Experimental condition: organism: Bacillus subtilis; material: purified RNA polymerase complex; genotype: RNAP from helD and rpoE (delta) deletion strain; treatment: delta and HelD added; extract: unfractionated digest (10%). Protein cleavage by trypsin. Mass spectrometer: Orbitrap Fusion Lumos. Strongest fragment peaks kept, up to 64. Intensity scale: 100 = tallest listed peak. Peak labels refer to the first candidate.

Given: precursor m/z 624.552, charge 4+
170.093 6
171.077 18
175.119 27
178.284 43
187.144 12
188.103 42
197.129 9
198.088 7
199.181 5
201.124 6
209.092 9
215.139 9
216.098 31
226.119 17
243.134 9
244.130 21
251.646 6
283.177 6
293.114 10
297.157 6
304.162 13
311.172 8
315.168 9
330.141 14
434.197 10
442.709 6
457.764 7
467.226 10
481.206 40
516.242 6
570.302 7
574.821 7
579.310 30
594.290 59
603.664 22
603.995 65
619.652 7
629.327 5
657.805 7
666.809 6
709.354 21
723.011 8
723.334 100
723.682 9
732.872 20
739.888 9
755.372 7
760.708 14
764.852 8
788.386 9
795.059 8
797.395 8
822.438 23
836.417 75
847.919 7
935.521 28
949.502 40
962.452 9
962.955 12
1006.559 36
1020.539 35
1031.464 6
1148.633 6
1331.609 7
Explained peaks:
y_1	175.119
y_2	304.162
y_3	467.226
y_5	709.354
y_6	822.438
y_7	935.521
y_8	1006.559
y_12(2+)	732.872
y_13(2+)	797.395
y_14(2+)	847.919
y_16(2+)	962.452
y_18(3+)	723.011
y_19(3+)	760.708
b_2	216.098
b_9	1031.464
b_9(2+)	516.242
y_13-H2O(2+)	788.386
b_2-H2O	198.088
b_3-H2O	311.172
b_8-H2O(2+)	442.709
a_2	188.103
y_16(2+) iso1	962.955
Putative peptide: NTLDKDNTENTDQALLEIYER - 0.99
Chemical formula: C104H167N29O42; Bonds covered: 13 of 20; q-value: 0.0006; Measured neutral mass: 2494.179 Da; Residues whose order the peaks leave open: N1-T2, D4-K5, D6-N7, N10-Q13, E17-I18